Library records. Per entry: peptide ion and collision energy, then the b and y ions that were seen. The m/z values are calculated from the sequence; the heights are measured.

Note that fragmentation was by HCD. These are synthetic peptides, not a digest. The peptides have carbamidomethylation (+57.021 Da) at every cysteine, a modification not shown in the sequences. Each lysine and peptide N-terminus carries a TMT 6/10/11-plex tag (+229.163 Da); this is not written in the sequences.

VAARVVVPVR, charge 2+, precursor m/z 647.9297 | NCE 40
175.119  999 "y1"
274.187  30 "y2"
329.239  170 "b1"
363.745  20 "b5++"
371.240  130 "y3"
400.276  130 "b2"
413.279  100 "b6++"
448.295  20 "y8++"
462.813  120 "b7++"
470.309  50 "y4"
471.313  60 "b3"
483.814  40 "y9++"
511.340  130 "b8++"
560.874  70 "b9++"
569.377  110 "y5"
627.414  140 "b4"
668.445  110 "y6"
726.482  20 "b5"
825.551  70 "b6"
924.619  150 "b7"
966.621  60 "y9"
1021.672  20 "b8"
1120.740  350 "b9"

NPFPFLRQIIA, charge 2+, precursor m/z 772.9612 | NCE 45
316.223  549 "y3"
344.213  999 "b1"
441.266  260 "b2"
551.324  110 "b7++"
588.334  559 "b3"
600.383  70 "y5"
601.358  50 "y10++"
713.467  50 "y6"
832.456  250 "b5"
945.540  70 "b6"
957.588  220 "y8"
1104.656  60 "y9"
1201.709  230 "y10"

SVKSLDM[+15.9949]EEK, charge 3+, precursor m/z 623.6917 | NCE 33
317.202  40 "b1"
376.276  90 "y1"
387.268  50 "b3++"
416.271  30 "b2"
430.784  50 "b4++"
487.326  150 "b5++"
505.318  80 "y2"
544.839  999 "b6++"
618.357  190 "b7++"
634.361  70 "y3"
682.878  30 "b8++"
727.402  30 "y8++"
747.400  40 "b9++"
776.936  10 "y9++"
781.396  110 "y4"
896.423  20 "y5"
1088.672  10 "b6"

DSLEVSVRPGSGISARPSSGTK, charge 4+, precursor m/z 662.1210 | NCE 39
345.197  246 "b1"
376.276  178 "y1"
403.234  164 "y6++"
432.229  110 "b2"
477.323  55 "y2"
481.285  14 "y7++"
510.953  110 "y14+++"
516.804  41 "y8++"
534.345  178 "y3"
545.313  192 "b3"
558.317  534 "b8++"
560.320  68 "y9++"
562.986  41 "y15+++"
596.009  55 "y16+++"
614.341  438 "b16+++"
616.862  27 "y10++"
621.377  205 "y4"
625.020  55 "y17+++"
635.354  14 "b10++"
645.372  123 "y11++"
646.692  14 "b17+++"
658.043  588 "y18+++"
674.356  643 "b4"
675.702  14 "b18+++"
678.870  14 "b11++"
688.888  96 "y12++"
701.057  68 "y19+++"
704.713  14 "b19+++"
707.380  150 "b12++"
708.409  164 "y5"
717.399  150 "y13++"
738.752  41 "y20+++"
763.922  123 "b13++"
765.925  999 "y14++"
767.762  287 "y21+++"
773.424  192 "b5"
805.462  506 "y6"
807.438  150 "b14++"
842.957  110 "b15++"
843.976  55 "y15++"
860.456  150 "b6"
959.525  41 "b7"

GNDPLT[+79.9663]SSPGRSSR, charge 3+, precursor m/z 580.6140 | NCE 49
175.119  250 "y1"
262.151  30 "y2"
287.192  90 "b1"
330.183  60 "y6++"
349.183  70 "y3"
373.699  20 "y7++"
401.235  240 "b2"
417.215  40 "y8++"
516.262  999 "b3"
613.314  60 "b4"
659.358  20 "y6"
726.398  20 "b5"
746.390  10 "y7"

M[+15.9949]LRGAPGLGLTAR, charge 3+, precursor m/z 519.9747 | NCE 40
175.119  999 "y1"
246.156  120 "y2"
323.699  30 "b3++"
344.211  30 "y7++"
347.204  180 "y3"
352.210  10 "b4++"
377.206  60 "b1"
387.728  20 "b5++"
392.737  340 "y8++"
428.256  20 "y9++"
460.288  110 "y4"
464.765  70 "b7++"
490.290  40 "b2"
517.309  749 "y5"
521.307  60 "b8++"
534.817  160 "y11++"
549.818  210 "b9++"
591.359  360 "y12++"
606.360  50 "b10++"
630.393  260 "y6"
656.884  20 "b11++"
687.415  649 "y7"
784.468  809 "y8"
855.505  100 "y9"
912.526  370 "y10"
1098.629  30 "b9"
1181.711  20 "y12"

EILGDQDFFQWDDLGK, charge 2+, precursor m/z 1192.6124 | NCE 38
359.213  999 "b1"
376.276  260 "y1"
433.297  440 "y2"
472.297  629 "b2"
546.381  589 "y3"
585.381  340 "b3"
642.402  100 "b4"
661.408  370 "y4"
757.429  519 "b5"
776.435  190 "y5"
885.488  60 "b6"
962.514  170 "y6"
1000.515  300 "b7"
1090.573  50 "y7"
1147.583  90 "b8"
1237.641  50 "y8"
1294.652  40 "b9"
1384.710  50 "y9"
1422.710  40 "b10"
1627.795  10 "y11"
1723.817  10 "b12"

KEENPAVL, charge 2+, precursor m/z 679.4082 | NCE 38
231.170  40 "y2"
399.260  30 "y4"
480.282  639 "b4++"
528.808  519 "b5++"
564.327  999 "b6++"
587.428  30 "b1"
613.861  180 "b7++"
716.471  20 "b2"
845.513  40 "b3"
959.556  140 "b4"
1127.646  20 "b6"

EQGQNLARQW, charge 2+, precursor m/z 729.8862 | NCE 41
205.097  80 "y1"
333.156  60 "y2"
359.213  400 "b1"
487.271  290 "b2"
489.257  80 "y3"
544.293  260 "b3"
560.294  100 "y4"
563.812  100 "b8++"
672.351  460 "b4"
786.394  999 "b5"
899.478  260 "b6"
915.480  80 "y7"
970.516  190 "b7"
972.501  160 "y8"
1100.560  240 "y9"

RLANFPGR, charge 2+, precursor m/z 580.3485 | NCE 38
175.119  999 "y1"
232.140  30 "y2"
329.193  290 "y3"
342.721  100 "b4++"
386.271  340 "b1"
416.256  110 "b5++"
464.782  150 "b6++"
476.262  140 "y4"
570.393  80 "b3"
590.305  80 "y5"
661.342  180 "y6"
684.435  160 "b4"
774.426  529 "y7"
831.504  220 "b5"
985.578  380 "b7"